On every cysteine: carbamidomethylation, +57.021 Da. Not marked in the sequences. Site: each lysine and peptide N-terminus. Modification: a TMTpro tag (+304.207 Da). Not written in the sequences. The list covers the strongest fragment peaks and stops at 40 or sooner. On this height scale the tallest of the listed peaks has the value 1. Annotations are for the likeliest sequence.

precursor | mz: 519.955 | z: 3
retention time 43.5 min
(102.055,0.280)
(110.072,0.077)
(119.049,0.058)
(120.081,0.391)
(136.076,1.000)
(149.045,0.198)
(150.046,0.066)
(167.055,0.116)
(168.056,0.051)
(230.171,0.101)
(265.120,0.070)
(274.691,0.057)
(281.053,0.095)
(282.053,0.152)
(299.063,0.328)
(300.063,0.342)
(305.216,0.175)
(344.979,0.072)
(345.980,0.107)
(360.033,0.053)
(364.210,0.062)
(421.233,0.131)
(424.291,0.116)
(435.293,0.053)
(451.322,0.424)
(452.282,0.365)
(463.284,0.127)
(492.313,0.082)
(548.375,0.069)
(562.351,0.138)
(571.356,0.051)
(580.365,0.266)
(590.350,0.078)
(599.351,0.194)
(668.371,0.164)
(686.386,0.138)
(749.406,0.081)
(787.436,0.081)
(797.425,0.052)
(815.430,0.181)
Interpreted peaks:
  102.055 immonium E
  120.081 immonium F
  136.076 immonium Y
  305.216 intact tag
  424.291 a1
  451.322 y1
  452.282 b1
  562.351 y2-H2O
  571.356 a2
  580.365 y2
  599.351 b2
  668.371 b3-H2O
  686.386 b3
  787.436 a4
  797.425 b4-H2O
  815.430 b4
Suggested sequence: FFSEYEK (confidence 99%)
PTMs: only the fixed ones
Calculated monoisotopic mass: 1556.8372 Da
Backbone bonds with an ion: 6 of 6
Protein match: Calcium-binding protein 39 (Cab39, Q06138)
Location: 210-216
Observed mass: 1556.843 Da

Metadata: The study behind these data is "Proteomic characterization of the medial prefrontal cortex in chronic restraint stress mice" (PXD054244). The sample analysed here came from Mus musculus. Conditions of this sample: material: medial prefrontal cortex. The proteins underwent trypsin digestion. Data acquired on Orbitrap Fusion Lumos.